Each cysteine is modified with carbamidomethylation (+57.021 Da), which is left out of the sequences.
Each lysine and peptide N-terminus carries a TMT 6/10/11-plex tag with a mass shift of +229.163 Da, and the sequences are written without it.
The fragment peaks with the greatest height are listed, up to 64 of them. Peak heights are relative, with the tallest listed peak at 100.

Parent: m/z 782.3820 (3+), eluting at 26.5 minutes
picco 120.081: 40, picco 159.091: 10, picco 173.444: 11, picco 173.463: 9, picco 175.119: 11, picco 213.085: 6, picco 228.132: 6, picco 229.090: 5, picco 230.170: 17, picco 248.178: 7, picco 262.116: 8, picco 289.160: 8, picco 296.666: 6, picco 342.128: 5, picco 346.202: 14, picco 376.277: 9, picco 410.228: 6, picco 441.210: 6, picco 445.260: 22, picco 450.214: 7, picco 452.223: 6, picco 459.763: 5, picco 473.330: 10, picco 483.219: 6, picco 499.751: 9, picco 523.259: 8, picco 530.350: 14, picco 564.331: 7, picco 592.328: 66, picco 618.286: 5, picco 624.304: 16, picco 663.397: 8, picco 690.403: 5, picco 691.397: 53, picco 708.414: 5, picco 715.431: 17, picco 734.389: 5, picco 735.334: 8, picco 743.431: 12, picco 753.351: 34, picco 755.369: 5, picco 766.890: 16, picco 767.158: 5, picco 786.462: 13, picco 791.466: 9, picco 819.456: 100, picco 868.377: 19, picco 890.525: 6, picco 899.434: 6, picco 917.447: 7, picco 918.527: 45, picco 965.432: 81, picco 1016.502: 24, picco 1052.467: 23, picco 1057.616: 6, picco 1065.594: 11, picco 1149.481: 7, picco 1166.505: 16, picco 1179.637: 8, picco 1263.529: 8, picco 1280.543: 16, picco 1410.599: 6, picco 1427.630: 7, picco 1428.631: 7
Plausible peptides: {"SQFVQVFNNSPDETAYNR": "99%"}
Molecular formula: C100[13C]4H154N27[15N]O34
Monoisotopic mass: 2344.1287 Da
Error: -1.9 ppm
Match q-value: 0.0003
Neutral mass: 2344.124 Da
Stretches of unproven order: S1-Q2
Labelled peaks:
picco 120.081: 40 "imm(F)", picco 159.091: 10 "?", picco 173.444: 11 "?", picco 173.463: 9 "?", picco 175.119: 11 "y1", picco 213.085: 6 "int PD", picco 228.132: 6 "int VQ", picco 229.090: 5 "?", picco 230.170: 17 "whole tag", picco 248.178: 7 "?", picco 262.116: 8 "int FN", picco 289.160: 8 "y2", picco 296.666: 6 "?", picco 342.128: 5 "int PDE", picco 346.202: 14 "?", picco 376.277: 9 "?", picco 410.228: 6 "?", picco 441.210: 6 "?", picco 445.260: 22 "b2", picco 450.214: 7 "?", picco 452.223: 6 "y3", picco 459.763: 5 "?", picco 473.330: 10 "?", picco 483.219: 6 "y8++", picco 499.751: 9 "?", picco 523.259: 8 "y4", picco 530.350: 14 "?", picco 564.331: 7 "a3", picco 592.328: 66 "b3", picco 618.286: 5 "?", picco 624.304: 16 "y5", picco 663.397: 8 "a4", picco 690.403: 5 "?", picco 691.397: 53 "b4", picco 708.414: 5 "?", picco 715.431: 17 "?", picco 734.389: 5 "?", picco 735.334: 8 "y6-H2O", picco 743.431: 12 "?", picco 753.351: 34 "y6", picco 755.369: 5 "?", picco 766.890: 16 "?", picco 767.158: 5 "?", picco 786.462: 13 "?", picco 791.466: 9 "?", picco 819.456: 100 "b5", picco 868.377: 19 "y7", picco 890.525: 6 "a6", picco 899.434: 6 "?", picco 917.447: 7 "?", picco 918.527: 45 "b6", picco 965.432: 81 "y8", picco 1016.502: 24 "?", picco 1052.467: 23 "y9", picco 1057.616: 6 "?", picco 1065.594: 11 "b7", picco 1149.481: 7 "y10-NH3", picco 1166.505: 16 "y10", picco 1179.637: 8 "b8", picco 1263.529: 8 "y11-NH3", picco 1280.543: 16 "y11", picco 1410.599: 6 "y12-NH3", picco 1427.630: 7 "y12", picco 1428.631: 7 "y12 isotope"

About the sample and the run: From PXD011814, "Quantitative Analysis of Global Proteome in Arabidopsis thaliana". organism=Arabidopsis thaliana. Experimental condition: material: seedling. Protein cleavage by trypsin. The fragmentation method was HCD, and the measurements were made on Q Exactive.